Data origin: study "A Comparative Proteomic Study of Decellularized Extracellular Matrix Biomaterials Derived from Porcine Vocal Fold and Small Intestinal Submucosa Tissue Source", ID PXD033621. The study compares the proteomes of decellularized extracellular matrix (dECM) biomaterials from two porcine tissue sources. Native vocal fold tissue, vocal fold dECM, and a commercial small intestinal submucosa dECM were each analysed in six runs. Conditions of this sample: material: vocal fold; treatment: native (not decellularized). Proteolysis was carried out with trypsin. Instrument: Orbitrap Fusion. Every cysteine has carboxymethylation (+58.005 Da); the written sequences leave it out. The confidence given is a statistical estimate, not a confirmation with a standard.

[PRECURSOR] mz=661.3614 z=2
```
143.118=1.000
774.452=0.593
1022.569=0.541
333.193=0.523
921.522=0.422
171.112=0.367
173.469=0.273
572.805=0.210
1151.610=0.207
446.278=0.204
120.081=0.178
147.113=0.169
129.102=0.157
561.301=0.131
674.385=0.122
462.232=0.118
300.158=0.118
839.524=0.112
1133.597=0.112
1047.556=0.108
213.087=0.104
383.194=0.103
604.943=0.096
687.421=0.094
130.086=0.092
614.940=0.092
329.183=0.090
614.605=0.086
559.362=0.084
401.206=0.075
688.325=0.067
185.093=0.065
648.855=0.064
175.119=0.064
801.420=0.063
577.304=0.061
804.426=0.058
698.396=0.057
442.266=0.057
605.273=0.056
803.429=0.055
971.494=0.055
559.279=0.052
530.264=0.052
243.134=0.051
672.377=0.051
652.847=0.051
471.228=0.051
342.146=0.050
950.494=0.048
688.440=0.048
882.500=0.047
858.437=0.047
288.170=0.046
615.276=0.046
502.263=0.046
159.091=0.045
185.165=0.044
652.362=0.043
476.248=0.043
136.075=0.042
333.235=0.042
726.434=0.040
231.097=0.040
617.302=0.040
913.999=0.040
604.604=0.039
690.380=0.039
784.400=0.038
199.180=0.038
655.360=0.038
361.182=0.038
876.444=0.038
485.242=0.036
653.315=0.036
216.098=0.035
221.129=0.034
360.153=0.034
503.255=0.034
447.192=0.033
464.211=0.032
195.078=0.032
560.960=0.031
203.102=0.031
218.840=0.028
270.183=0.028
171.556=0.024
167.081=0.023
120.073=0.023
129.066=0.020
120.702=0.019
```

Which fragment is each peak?
ion	m/z
y1 +K	147.113
y2 +W	333.193
y3 +I	446.278
y4 +L	559.362
y5 +Q	687.421
y6 +S	774.452
y7 +F	921.522
y8 +T	1022.569
y9 +E	1151.610
b2 +GL	171.112
b3 +E	300.158
b4 +T	401.206
b8	876.444
y1-H2O	129.102
y1-NH3	130.086
y9-H2O	1133.597
b4-H2O	383.194
b5-H2O	530.264
b8-H2O	858.437
a2	143.118
prec-H2O++	652.362
prec-NH3++	652.847
internal-ET-CO	203.102
internal-ET-H2O	213.087
internal-SQ	216.098
internal-ET	231.097
internal-LE	243.134
internal-SQL	329.183
internal-SQLI	442.266
internal-FSQL	476.248
Imm-F	120.081
Imm-W	159.091

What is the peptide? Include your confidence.
GLETFSQLIWK [0.99]
Likely also present: LKELIELPPFEIVTGER, 3+, precursor 661.71. Ions: y1 175.119, y3 361.182, y4 462.232, y5 561.301, y6 674.385, y7 803.429, b7 839.524, y8 950.494, y9 1047.556